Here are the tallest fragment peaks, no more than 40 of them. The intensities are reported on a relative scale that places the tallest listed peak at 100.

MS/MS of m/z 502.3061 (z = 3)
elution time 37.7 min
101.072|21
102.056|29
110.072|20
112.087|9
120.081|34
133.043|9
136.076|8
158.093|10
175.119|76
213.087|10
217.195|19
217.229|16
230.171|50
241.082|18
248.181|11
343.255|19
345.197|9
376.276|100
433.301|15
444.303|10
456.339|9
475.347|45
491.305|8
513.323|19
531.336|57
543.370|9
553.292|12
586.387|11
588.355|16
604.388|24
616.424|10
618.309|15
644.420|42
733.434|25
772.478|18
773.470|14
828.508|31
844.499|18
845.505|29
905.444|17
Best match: [TMT6plex]-ITSLQEEVK[TMT6plex]
Chance of being right: 99%
Runners-up: none close
Calculated mass: 1503.8914 Da
Mass error: +3.4 ppm
Backbone bonds with an ion: 8 of 8
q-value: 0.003
Precursor neutral mass: 1503.896 Da
Fragment ions: 101.072 [imm(Q)]; 102.056 [imm(E)]; 230.171 [whole tag]; 343.255 [b_1]; 376.276 [y_1]; 444.303 [b_2]; 475.347 [y_2]; 513.323 [b_3-18]; 531.336 [b_3]; 604.388 [y_3]; 616.424 [a_4]; 644.420 [b_4]; 733.434 [y_4]; 772.478 [b_5]

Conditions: Organism(s): Rattus norvegicus. Recorded for this sample: material: adenohypophysis; multiplexed conditions: negative control and GnRH (gonadorelin) treated. Digestion: trypsin. Instrument: Q Exactive HF; fragmentation: HCD.